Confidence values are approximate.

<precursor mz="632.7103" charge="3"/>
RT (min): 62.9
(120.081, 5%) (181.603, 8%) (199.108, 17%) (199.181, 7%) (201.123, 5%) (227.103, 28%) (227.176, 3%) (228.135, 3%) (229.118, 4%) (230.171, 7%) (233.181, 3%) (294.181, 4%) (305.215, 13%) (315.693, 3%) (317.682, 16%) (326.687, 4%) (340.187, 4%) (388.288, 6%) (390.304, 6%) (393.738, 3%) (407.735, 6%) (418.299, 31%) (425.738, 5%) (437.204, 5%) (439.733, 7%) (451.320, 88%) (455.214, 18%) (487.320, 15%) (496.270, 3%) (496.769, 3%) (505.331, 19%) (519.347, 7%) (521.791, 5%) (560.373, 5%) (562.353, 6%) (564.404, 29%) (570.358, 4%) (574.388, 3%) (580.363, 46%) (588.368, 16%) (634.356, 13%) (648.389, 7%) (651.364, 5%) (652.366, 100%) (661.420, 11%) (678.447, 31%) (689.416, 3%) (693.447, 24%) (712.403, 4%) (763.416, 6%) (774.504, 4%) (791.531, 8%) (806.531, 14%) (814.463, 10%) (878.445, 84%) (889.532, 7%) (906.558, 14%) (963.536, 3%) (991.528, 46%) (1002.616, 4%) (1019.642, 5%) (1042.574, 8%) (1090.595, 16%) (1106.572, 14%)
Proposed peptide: [TMTpro]-LTEDDLVLLEK[TMTpro]
Chance of being right: 0.99
Modifications: a TMTpro tag on the N-terminus and a TMTpro tag on K11 | Formula: C73[13C]14H148N14[15N]4O27 | Theoretical neutral mass: 1895.1112 Da | Error: -1.1 ppm | Protein: Phospholipase A-2-activating protein (Plaa, P27612) | Location: 568-578 | Precursor neutral mass: 1895.109 Da
Peak annotations:
451.32 y1
580.36 y2
693.45 y3
806.53 y4
418.30 b1
519.35 b2
648.39 b3
763.42 b4
878.45 b5
991.53 b6
1090.60 b7
562.35 y2-H2O
390.30 a1
963.54 a6
199.18 internal LL-CO
201.12 internal DL-CO
227.18 internal LL
229.12 internal DL
305.22 whole tag
Apparently also in the isolation window: [TMTpro]-ISM[Oxidation]PEIDLNLK[TMTpro] (3+), giving b2 505.33, y2 564.40, b3 652.37, y3 678.45, y4 791.53, y5 906.56, y6 1019.64, b7 1106.57

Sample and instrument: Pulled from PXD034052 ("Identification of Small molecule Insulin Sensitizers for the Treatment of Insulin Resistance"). The sample under study is from Mus musculus. Digestion was done with trypsin. The instrument in this experiment was Orbitrap Eclipse; ions were fragmented by HCD.